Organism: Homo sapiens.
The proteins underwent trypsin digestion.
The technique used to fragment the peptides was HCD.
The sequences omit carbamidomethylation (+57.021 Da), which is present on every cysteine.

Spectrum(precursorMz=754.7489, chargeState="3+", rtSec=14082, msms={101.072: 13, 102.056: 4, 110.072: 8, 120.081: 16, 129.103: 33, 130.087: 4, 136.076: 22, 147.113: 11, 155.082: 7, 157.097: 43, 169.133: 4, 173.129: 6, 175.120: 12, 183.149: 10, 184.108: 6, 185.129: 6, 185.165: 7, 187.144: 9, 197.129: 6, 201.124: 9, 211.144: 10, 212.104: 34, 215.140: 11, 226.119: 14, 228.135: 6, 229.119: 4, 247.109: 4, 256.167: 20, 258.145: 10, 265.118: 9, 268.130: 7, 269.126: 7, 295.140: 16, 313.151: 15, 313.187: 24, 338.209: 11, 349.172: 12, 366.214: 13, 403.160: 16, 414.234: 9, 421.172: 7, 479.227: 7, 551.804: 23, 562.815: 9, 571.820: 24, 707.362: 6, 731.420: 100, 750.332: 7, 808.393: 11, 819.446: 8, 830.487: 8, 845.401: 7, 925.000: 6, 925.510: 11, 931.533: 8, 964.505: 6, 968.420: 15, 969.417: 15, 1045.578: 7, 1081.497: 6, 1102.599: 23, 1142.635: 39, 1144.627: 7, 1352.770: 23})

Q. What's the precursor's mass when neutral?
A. 2261.225 Da, from (m/z − 1.00728) × 3.

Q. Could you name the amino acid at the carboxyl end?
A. Arginine [R].

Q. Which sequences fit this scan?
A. (carb)-LVGTPNPSTPLPNTVPQFIAR
Match probability: 0.99

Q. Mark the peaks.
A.
175.120,y1
731.420,y6
366.214,y6 2+
830.487,y7
931.533,y8
1045.578,y9
1142.635,y10
571.820,y10 2+
1352.770,y12
819.446,y15 2+
925.000,y17 2+
157.097,b1
256.167,b2
313.187,b3
414.234,b4
562.815,y10-H2O 2+
1102.599,b11-H2O
129.103,a1
169.133,int. VP-CO
173.129,int. TV-CO
183.149,int. PL-CO
184.108,int. PN-CO
185.129,int. IA
197.129,int. VP
201.124,int. TV
211.144,int. PL
212.104,int. PN
226.119,int. PQ
258.145,int. VGT
295.140,int. TPN-H2O
313.151,int. TPN
101.072,imm Q
120.081,imm F
925.510,y17 2+ isotope

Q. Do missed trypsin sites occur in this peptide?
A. Missed cleavages: none.

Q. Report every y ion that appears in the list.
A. y1, y6, y7, y8, y9, y10, y12, y15 and y17.

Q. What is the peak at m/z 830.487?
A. The peak at m/z 830.487 comes from y7, that is, the last 7 residues (VPQFIAR), charge 1+.

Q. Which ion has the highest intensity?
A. m/z 731.420 = y6; the last 6 residues (PQFIAR), charge 1+.